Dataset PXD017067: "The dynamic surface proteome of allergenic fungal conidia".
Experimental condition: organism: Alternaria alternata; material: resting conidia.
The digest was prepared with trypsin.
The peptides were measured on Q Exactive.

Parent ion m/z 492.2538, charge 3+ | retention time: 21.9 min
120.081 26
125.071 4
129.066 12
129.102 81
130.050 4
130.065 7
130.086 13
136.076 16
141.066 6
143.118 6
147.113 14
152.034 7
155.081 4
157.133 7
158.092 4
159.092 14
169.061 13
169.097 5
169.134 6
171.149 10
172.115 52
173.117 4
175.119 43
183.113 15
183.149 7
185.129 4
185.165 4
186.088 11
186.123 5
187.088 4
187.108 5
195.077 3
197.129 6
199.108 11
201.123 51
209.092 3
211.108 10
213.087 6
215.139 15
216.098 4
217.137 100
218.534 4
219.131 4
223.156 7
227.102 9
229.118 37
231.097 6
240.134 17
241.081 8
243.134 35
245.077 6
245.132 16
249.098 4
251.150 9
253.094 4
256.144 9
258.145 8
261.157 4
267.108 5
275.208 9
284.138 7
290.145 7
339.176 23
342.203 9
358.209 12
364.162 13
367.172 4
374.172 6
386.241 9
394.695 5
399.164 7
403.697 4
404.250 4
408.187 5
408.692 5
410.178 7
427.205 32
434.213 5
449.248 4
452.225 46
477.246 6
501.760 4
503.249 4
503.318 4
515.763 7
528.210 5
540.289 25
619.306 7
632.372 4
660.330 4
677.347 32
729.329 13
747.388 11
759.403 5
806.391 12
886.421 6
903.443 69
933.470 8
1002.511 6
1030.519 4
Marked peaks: y1 +R at 175.119, y2 +D at 290.145, y3 +H at 427.205, y4 +I at 540.289, y5 +H at 677.347, y5++ at 339.176, y6 +E at 806.391, y6++ at 403.697, y7 +P at 903.443, y7++ at 452.225, y8 +V at 1002.511, y8++ at 501.760, b2 +ML at 245.132, b3 +E at 374.172, y1-NH3 at 158.092, y3-NH3 at 410.178, y6-H2O++ at 394.695, y7-NH3 at 886.421, a2 at 217.137, internal LEV at 342.203, internal PEH at 364.162, internal PEHI at 477.246, internal PEHIHD at 729.329
Ranked matches:
  MLEVVPEHIHDR: 99%
Precursor error: -0.2 ppm
Matched intensity: 38%
Bonds covered: 10 of 11
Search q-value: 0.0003
Measured neutral mass: 1473.740 Da
Order not shown by the fragments: M1-L2